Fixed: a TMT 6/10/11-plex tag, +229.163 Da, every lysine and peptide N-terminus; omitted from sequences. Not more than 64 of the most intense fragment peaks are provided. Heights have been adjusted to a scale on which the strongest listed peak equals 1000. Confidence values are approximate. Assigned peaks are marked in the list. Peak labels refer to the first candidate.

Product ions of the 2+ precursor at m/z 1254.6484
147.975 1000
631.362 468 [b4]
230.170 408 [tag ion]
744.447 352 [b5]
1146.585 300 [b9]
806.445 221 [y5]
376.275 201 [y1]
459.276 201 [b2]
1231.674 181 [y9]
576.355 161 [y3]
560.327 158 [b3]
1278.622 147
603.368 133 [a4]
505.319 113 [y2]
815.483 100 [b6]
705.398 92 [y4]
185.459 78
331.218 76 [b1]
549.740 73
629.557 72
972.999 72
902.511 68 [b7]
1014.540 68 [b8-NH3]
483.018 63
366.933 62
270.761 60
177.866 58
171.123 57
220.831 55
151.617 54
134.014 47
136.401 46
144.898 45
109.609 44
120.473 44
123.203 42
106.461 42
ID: TQTAIASEDMPNTLTEAEK, 0.99
PTMs: only the fixed ones
Precursor mass error: -0.3 ppm
Protein: Spectrin beta chain (SPTBN1, A0A8C0T149)
Organism: Canis lupus
Observed mass: 2507.282 Da
Order taken from the database: E8-D9, P11-L14

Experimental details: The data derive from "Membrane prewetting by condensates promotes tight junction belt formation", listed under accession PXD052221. Sample: Canis lupus familiaris. Digested with trypsin. Instrument = Orbitrap Fusion Lumos.